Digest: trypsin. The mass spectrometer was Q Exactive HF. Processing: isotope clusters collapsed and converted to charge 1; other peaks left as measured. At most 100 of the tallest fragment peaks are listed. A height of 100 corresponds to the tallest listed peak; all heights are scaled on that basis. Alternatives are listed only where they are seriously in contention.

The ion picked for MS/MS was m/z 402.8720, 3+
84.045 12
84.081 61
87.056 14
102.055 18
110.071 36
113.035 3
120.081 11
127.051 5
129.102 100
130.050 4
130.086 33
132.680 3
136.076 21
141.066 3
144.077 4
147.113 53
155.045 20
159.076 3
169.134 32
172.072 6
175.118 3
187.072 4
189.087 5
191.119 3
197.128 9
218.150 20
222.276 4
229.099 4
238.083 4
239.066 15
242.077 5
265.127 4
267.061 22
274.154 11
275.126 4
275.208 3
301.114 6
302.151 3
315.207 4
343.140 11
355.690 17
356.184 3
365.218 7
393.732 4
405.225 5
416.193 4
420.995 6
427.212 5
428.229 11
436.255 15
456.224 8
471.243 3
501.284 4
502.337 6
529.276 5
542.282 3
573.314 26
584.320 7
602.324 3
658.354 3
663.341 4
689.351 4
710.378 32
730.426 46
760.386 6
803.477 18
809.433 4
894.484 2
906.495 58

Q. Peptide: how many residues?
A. Peptide length = 11 residues.

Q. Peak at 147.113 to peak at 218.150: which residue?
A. Here the gap is 71.037, a match for alanine (A) with its residue mass of 71.037.

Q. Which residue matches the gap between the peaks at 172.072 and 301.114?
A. Peak-to-peak difference 129.042; matches glutamate (E), residue mass 129.043.

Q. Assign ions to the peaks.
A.
mz,ion
147.113,y1 +K
218.150,y2 +A
365.218,y3 +F
436.255,y4 +A
573.314,y5 +H
710.378,y6 +H
355.690,y6++
405.225,y7++ +V
906.495,y8 +P
172.072,b2 +NG
301.114,b3 +E
129.102,y1-H2O
130.086,y1-NH3
155.045,b2-NH3
87.056,a1
144.077,a2
159.076,internal GE-CO
169.134,internal PV-CO
187.072,internal GE
197.128,internal PV
275.126,internal HH
471.243,internal PVHH
542.282,internal PVHHA
689.351,internal PVHHAF
84.045,imm(E-H2O)
84.081,imm(K-NH3)
102.055,imm(E)
110.071,imm(H)
120.081,imm(F)

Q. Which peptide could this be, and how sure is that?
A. NGEPVHHAFAK
Assignment confidence: secure, 99%

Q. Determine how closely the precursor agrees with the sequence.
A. Theoretical m/z 402.8720; mass error 0.0 ppm.

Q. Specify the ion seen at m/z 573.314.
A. m/z 573.314, ion y5, the last 5 residues (HAFAK), charge 1+.

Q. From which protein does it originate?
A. CipC protein (BJF96_g9364, A0AA44W9M4), residues 47 to 57; the same sequence is also encoded elsewhere (other genes: 1).